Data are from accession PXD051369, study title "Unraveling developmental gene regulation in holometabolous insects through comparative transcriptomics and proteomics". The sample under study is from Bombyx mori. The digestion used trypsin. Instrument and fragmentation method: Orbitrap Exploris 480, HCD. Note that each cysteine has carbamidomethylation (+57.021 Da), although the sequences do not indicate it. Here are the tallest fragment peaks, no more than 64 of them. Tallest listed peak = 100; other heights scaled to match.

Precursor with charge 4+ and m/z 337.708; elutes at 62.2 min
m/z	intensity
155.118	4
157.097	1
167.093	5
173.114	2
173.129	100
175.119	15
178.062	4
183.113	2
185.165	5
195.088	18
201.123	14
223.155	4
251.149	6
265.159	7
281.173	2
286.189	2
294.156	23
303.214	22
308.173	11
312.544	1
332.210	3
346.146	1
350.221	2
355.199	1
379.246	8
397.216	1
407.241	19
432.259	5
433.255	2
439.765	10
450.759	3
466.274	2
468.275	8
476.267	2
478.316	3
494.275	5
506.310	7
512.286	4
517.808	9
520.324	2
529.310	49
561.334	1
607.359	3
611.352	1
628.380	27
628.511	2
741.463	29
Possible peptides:
  LSIVGHLVPEKR 99%
Mods: none
Calculated monoisotopic mass: 1346.8034 Da
Share of listed intensity explained: 87%
Bond coverage: 10 of 11
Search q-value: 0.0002
Measured neutral mass: 1346.803 Da
Stretches of unproven order: L1-S2
Fragment annotation:
175.119 → y1
303.214 → y2
432.259 → y3
529.310 → y4
265.159 → y4^2+
628.380 → y5
741.463 → y6
439.765 → y7^2+
468.275 → y8^2+
517.808 → y9^2+
201.123 → b2
607.359 → b6
286.189 → y2-17
512.286 → y4-17
611.352 → y5-17
183.113 → b2-18
173.129 → a2
157.097 → int(VG)
167.093 → int(GH-28)
195.088 → int(GH)
223.155 → int(HL-28)
251.149 → int(HL)
294.156 → int(VGH)
308.173 → int(GHL)
350.221 → int(HLV)
355.199 → int(PEK)
407.241 → int(IVGH)